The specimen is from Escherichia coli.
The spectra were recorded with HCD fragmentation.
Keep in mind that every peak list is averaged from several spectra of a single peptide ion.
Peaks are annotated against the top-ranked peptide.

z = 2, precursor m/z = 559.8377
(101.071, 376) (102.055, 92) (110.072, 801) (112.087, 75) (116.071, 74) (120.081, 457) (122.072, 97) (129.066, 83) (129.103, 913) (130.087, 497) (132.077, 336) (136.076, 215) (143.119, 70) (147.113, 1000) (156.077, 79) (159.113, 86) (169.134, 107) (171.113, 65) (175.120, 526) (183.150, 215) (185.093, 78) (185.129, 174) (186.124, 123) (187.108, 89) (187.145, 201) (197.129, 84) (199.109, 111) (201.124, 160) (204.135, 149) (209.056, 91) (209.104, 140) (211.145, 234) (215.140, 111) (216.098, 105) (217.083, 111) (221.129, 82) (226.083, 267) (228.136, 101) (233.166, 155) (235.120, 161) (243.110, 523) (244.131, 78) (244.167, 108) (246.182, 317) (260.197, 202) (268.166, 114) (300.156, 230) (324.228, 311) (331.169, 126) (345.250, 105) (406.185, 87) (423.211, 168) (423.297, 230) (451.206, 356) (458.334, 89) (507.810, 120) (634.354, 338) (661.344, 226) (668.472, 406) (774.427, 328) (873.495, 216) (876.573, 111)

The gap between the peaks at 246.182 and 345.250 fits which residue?
Observed 99.068, residue mass 99.068, matched to valine (V).

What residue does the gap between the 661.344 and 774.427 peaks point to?
The spacing of 113.083 matches leucine or isoleucine (L/I), whose residue mass is 113.084.

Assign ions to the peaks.
y1 +K at 147.113 | y2 +V at 246.182 | y3 +V at 345.250 | y4 +I at 458.334 | y6 +PI at 668.472 | y8 +AH at 876.573 | b2 +NQ at 243.110 | b4 +AH at 451.206 | b6 +PI at 661.344 | b7 +I at 774.427 | b8 +V at 873.495 | y1-H2O at 129.103 | y1-NH3 at 130.087 | b2-NH3 at 226.083 | a4 at 423.211 | int PII at 324.228 | int PIIV at 423.297 | imm. Q at 101.071 | imm. H at 110.072

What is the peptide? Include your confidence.
- NQAHPIIVVK, probability 0.99